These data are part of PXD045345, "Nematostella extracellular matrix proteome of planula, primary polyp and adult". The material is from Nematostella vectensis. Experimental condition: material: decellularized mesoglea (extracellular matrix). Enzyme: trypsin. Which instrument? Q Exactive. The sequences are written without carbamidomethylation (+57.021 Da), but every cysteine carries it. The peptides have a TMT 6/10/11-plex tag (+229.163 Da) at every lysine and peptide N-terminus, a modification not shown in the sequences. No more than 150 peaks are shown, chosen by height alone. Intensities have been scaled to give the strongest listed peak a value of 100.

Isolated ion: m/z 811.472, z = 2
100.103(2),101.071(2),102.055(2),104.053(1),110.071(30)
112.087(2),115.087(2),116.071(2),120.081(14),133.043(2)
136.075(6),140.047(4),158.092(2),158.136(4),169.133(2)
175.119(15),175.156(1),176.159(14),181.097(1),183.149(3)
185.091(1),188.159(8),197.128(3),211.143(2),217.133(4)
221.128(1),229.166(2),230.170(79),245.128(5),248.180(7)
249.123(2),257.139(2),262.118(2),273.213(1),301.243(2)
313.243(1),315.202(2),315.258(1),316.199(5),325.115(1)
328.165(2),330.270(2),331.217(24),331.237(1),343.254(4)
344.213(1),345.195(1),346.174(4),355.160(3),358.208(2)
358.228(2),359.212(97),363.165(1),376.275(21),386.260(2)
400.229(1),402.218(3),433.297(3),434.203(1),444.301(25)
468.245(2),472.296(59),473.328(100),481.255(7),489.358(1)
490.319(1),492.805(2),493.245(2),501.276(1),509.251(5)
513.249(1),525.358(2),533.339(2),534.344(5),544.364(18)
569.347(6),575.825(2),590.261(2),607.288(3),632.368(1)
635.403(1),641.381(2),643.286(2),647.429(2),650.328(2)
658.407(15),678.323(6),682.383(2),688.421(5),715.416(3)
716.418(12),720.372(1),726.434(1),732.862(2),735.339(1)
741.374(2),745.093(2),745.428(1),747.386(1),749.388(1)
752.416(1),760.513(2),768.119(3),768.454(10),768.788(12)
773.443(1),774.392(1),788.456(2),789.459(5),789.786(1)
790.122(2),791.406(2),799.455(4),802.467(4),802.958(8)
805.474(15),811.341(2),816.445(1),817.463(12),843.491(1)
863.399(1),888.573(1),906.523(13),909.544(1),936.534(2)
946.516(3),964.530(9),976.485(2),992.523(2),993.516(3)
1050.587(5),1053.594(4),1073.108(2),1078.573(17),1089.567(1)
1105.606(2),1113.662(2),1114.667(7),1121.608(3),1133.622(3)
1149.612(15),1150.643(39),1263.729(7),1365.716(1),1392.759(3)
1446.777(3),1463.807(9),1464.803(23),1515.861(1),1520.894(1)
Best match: ELPFTFNAPK (0.99)
PTMs: only the fixed ones
Molecular formula: C72[13C]8H122N14[15N]2O19
Bond coverage: 9 of 9
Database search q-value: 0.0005
Protein: Nucleolar protein 14 (NEMVEDRAFT_v1g178433, A7RIL8)
Residues: 424-433
Species: Nematostella vectensis
Observed mass: 1620.929 Da
Fragment matches:
immonium E	102.055
immonium F	120.081
internal LP-CO	183.149
internal LP	211.143
internal PF-CO	217.133
internal FT-CO	221.128
whole tag	230.170
internal PF	245.128
internal FT	249.123
internal FN	262.118
internal PFT-H2O	328.165
a1+	331.217
internal PFT	346.174
b1+	359.212
internal TFN	363.165
y1+	376.275
internal TFNA	434.203
a2+	444.301
b2+	472.296
y2+	473.328
internal PFTF	493.245
y3+	544.364
b3+	569.347
y8++	575.825
internal PFTFN	607.288
y9++	632.368
y4-NH3+	641.381
y4+	658.407
internal PFTFNA	678.323
a4+	688.421
b4+	716.418
y5-NH3+	788.456
b5-H2O+	799.455
p-H2O++	802.467
p-NH3++	802.958
y5+	805.474
b5+	817.463
y6+	906.523
a6+	936.534
b6-H2O+	946.516
b6+	964.530
a7+	1050.587
y7+	1053.594
b7+	1078.573
y8-NH3+	1133.622
b8+	1149.612
y8+	1150.643
y9+	1263.729